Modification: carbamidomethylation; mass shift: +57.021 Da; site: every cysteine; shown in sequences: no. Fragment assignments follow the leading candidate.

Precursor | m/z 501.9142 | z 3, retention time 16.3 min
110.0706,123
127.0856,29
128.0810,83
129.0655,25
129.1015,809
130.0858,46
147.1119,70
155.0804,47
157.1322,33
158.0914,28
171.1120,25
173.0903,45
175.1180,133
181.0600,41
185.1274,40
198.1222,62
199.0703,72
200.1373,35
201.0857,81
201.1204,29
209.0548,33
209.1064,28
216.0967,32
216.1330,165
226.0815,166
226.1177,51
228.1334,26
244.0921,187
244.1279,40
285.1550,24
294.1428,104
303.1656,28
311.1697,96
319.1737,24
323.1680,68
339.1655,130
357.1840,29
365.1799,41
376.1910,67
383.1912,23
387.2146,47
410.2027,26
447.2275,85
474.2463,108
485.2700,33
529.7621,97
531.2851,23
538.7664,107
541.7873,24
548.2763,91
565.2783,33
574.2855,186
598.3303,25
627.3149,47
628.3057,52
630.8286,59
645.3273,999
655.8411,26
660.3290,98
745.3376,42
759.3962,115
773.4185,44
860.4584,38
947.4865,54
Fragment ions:
y1: 175.1180
y3: 319.1737
y4: 376.1910
y5: 447.2275
y6: 548.2763
y7: 645.3273
y7 2+: 323.1680
y8: 773.4185
y8 2+: 387.2146
y9: 860.4584
y10: 947.4865
y10 2+: 474.2463
y11 2+: 538.7664
y12 2+: 574.2855
y12 3+: 383.1912
y13 2+: 630.8286
b2: 244.0921
y1-NH3: 158.0914
y7-H2O: 627.3149
y7-NH3: 628.3057
y11-H2O 2+: 529.7621
y12-H2O 2+: 565.2783
b2-H2O: 226.0815
b3-H2O: 339.1655
b4-H2O: 410.2027
a2: 216.0967
internal-AG: 129.0655
internal-TA-H2O: 155.0804
internal-LA-CO: 157.1322
internal-TA: 173.0903
internal-LA: 185.1274
internal-SK-H2O: 198.1222
internal-NL-CO: 200.1373
internal-AE: 201.0857
internal-SK: 216.1330
internal-NL: 228.1334
internal-SSK-H2O: 285.1550
internal-SSK: 303.1656
First choice: ENLAESSKPTAGGSR [99%]
PTMs: none
Elemental formula: C60H102N20O25
Error: -7.8 ppm
Matched intensity: 62%
Protein: Centromere protein F (CENPF, P49454)
Species: Homo sapiens
Neutral mass: 1502.721 Da
Order not fixed by the main ion series: E1-N2, G13-S14

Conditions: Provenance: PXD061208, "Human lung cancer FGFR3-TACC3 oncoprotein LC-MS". This one is from Homo sapiens. RIPA lysis, anti-FLAG M2 bead immunoprecipitation, FASP trypsin digestion; nanoLC (C18, 60 min gradient) on Orbitrap Exploris 480 with FAIMS (-40/-60 V), DDA HCD, label-free. Experimental condition: strain: A549; material: cell lysate immunoprecipitate; extract: anti-FLAG immunoprecipitation. Proteolytic enzyme: trypsin. MS instrument: Orbitrap Exploris 480 | fragmentation: HCD.